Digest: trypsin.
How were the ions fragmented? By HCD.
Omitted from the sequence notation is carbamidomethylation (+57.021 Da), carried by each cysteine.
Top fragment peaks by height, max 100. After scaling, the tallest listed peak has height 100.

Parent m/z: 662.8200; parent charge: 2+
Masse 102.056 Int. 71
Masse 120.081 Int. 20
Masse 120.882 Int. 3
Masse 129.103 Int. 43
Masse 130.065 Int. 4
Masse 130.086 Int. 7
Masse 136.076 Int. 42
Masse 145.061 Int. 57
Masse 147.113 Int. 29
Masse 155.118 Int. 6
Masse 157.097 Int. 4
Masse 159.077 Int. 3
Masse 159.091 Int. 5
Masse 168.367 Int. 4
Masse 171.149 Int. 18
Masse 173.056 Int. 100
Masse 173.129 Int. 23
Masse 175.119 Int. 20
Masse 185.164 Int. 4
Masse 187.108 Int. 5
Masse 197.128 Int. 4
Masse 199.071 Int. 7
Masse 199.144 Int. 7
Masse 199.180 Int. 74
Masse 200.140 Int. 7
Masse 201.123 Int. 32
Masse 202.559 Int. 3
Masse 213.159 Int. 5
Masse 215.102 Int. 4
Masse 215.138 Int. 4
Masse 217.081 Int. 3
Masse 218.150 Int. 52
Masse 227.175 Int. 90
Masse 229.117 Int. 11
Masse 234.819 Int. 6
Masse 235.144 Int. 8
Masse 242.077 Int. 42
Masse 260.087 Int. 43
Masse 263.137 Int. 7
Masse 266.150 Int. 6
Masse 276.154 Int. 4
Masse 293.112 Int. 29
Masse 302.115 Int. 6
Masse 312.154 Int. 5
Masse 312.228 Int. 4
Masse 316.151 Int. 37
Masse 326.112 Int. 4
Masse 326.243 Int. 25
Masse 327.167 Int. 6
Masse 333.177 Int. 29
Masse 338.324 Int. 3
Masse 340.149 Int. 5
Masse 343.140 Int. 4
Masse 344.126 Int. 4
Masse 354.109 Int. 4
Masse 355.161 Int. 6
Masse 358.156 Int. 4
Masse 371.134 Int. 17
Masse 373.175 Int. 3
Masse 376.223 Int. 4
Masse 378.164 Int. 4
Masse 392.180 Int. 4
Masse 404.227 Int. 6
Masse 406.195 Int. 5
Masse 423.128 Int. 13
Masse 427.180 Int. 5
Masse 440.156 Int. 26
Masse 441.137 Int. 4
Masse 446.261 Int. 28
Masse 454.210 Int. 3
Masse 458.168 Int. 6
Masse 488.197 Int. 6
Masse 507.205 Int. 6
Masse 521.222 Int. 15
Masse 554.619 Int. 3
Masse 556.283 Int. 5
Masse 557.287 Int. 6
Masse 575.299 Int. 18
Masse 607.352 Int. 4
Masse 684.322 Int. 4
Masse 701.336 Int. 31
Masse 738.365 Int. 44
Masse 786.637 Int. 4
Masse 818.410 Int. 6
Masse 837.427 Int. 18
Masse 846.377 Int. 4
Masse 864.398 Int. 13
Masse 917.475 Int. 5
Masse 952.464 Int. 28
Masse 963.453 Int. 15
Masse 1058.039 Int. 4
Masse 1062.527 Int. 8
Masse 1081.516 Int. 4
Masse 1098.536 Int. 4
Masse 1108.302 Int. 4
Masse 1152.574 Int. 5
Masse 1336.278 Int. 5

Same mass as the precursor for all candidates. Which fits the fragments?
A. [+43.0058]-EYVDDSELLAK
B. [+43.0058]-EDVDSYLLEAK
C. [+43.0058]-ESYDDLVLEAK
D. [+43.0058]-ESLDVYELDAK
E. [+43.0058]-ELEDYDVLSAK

The answer is D, [+43.0058]-ESLDVYELDAK.

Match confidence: firm
Fragment annotation: y1 +K = 147.113, y2 +A = 218.150, y3 +D = 333.177, y4 +L = 446.261, y5 +E = 575.299, y6 +Y = 738.365, y7 +V = 837.427, y8 +D = 952.464, y10 +SL = 1152.574, b1 +[+43.0058]-E = 173.056, b2 +S = 260.087, b3 +L = 373.175, b4 +D = 488.197, y1-H2O = 129.103, y1-NH3 = 130.086, y2-H2O = 200.140, y2-NH3 = 201.123, y3-NH3 = 316.151, y5-H2O = 557.287, b2-H2O = 242.077, b3-H2O = 355.161, a1 = 145.061, int(DV-CO) = 187.108, int(DV) = 215.102, int(LD) = 229.117, int(VY-CO) = 235.144, int(VY) = 263.137, int(YE) = 293.112, int(DVY) = 378.164, int(VYE) = 392.180, int(YEL) = 406.195, int(DVYE) = 507.205, int(YELD) = 521.222, imm. E = 102.056, imm. Y = 136.076